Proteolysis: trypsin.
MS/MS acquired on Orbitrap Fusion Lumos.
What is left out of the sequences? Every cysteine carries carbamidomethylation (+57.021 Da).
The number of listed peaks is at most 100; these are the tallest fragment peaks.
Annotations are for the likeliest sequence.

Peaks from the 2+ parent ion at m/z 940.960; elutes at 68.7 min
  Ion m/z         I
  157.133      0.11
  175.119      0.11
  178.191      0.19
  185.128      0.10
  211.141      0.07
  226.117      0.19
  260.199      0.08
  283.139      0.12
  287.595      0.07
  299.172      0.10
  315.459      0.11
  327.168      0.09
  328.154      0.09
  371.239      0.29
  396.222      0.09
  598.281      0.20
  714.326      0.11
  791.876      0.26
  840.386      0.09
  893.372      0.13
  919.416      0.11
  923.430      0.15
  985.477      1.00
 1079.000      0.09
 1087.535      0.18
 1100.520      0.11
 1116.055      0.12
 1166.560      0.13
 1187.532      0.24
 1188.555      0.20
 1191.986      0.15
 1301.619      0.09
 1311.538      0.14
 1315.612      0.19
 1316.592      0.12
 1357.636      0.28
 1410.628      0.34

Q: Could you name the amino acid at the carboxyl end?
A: The residue is arginine (R).

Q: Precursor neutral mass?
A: The m/z less the proton mass (1.00728), all multiplied by 2, is 1879.905 Da.

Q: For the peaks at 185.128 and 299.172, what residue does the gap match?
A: The spacing of 114.044 matches asparagine (N), whose residue mass is 114.043.

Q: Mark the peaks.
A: 175.119 = y1, 371.239 = y3, 985.477 = y9, 1187.532 = y11, 1357.636 = y13, 791.876 = y15(2+), 185.128 = b2, 299.172 = b3, 396.222 = b4, 840.386 = y16-17(2+), 157.133 = a2, 226.117 = int PQ, 283.139 = int PQG, 598.281 = int PQGLSD

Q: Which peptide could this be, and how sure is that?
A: AINPQGLSDPSPMSDPVR - very high

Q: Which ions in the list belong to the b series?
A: b2, b3 and b4.

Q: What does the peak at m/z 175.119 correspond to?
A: m/z: 175.119 | Ion: y1 | Description: the last residue (R), charge 1+

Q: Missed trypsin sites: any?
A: It has none.

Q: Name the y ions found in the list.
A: y1, y3, y9, y11, y13 and y15.